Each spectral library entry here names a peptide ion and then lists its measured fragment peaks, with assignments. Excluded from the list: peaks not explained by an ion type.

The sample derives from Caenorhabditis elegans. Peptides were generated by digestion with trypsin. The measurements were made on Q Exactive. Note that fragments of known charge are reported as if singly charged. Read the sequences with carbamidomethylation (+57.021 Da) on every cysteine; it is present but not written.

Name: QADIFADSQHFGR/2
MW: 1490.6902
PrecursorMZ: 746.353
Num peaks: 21
172.108 16 a2
175.119 5 y1
183.077 3 b2-NH3
200.102 18 b2
232.140 16 y2
297.119 25 b3-H2O
298.102 18 b3-NH3
315.128 22 b3
366.180 4 y6^2
379.210 6 y3
410.204 8 b4-H2O
411.190 8 b4-NH3
516.266 11 y4
532.748 7 y9^2
558.253 6 b5-NH3
731.353 28 y6
846.383 32 y7
917.421 61 y8
1064.491 100 y9
1177.580 14 y10
1292.602 20 y11
Assignment confidence: almost certain, 99%

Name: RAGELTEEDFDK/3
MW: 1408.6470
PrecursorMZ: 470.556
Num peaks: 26
147.113 63 y1
187.145 2 int LT-CO
197.129 6 int LT-H2O
203.102 9 int TE-CO
213.086 2 int TE-H2O
215.138 4 int LT
231.097 12 int TE
235.109 3 int DF-CO
262.139 24 y2
263.103 2 int DF
285.167 5 b3
305.668 2 b6-H2O^2
314.672 3 b6^2
386.213 16 a4
409.208 20 y3
414.209 100 b4
499.297 14 a5
524.232 13 y4
527.293 47 b5
610.328 16 b6-H2O
628.341 6 b6
635.266 5 y5-H2O
653.276 23 y5
764.309 12 y6-H2O
782.325 22 y6
883.367 5 y7
Assignment confidence: almost certain, 99%

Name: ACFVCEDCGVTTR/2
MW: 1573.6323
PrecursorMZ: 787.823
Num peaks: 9
175.119 19 y1
204.080 11 a2
232.075 100 b2
276.166 11 y2
377.214 15 y3
379.143 70 b3
693.334 25 y6
808.369 10 y7
937.396 7 y8
Assignment confidence: almost certain, 99%